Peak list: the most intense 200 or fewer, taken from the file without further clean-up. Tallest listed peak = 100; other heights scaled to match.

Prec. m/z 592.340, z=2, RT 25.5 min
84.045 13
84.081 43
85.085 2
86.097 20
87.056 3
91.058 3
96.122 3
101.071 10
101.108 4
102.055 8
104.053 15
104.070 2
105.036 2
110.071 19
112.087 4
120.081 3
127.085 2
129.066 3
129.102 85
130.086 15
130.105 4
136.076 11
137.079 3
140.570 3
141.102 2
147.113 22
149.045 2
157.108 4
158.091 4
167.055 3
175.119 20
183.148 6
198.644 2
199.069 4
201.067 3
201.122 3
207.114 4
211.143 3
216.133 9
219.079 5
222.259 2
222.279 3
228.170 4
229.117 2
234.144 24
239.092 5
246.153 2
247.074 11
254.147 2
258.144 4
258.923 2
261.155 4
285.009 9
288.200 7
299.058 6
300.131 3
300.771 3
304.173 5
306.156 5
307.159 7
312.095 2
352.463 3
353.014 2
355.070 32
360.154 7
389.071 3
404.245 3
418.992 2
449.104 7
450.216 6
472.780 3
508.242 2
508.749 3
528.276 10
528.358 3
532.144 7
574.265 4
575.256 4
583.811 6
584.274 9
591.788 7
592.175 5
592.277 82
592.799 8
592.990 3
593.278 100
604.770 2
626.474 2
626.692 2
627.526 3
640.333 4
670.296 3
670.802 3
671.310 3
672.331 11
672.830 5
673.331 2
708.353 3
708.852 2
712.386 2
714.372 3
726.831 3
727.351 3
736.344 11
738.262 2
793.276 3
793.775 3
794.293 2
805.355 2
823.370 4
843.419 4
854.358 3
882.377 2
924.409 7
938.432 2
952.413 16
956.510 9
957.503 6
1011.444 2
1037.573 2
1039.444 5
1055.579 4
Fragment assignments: 129.102 -> y1-H2O; 84.081 -> imm(K-NH3); 147.113 -> y1; 86.097 -> imm(L/I); 130.086 -> y1-NH3; 84.045 -> imm(E-H2O); 136.076 -> imm(Y); 956.510 -> y7; 102.055 -> imm(E); 101.108 -> a1; 258.144 -> y2-H2O; 228.170 -> b2; 843.419 -> y6; 1055.579 -> y8; 130.105 -> y1-H2O iso1; 120.081 -> imm(F); 211.143 -> b2-NH3; 404.245 -> y3; 137.079 -> imm(Y) iso1; 714.372 -> y5; 85.085 -> imm(K-NH3) iso1; 1037.573 -> b8
Top hit: KVIEYFKEK
Estimated probability: 99%
Runners-up: n/a
Elemental formula: C57H90N12O15; Monoisotopic mass: 1182.6649 Da; Intensity explained: 28%; Bonds covered: 6 of 8; Species: Homo sapiens; Measured neutral mass: 1182.665 Da

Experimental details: Organism(s): Homo sapiens. The study asks which proteins interact with the previously uncharacterised protein CYYR1. HEK293 cells were transfected with GFP-CYYR1 or GFP alone, and lysates were purified on GFP-Trap resin and compared by label-free quantitative proteomics, with five biological replicates per condition. Experimental condition: strain: HEK293; material: cell lysate; extract: GFP-Trap affinity pull-down. Protease: trypsin. Which instrument and fragmentation? Q Exactive HF-X and HCD.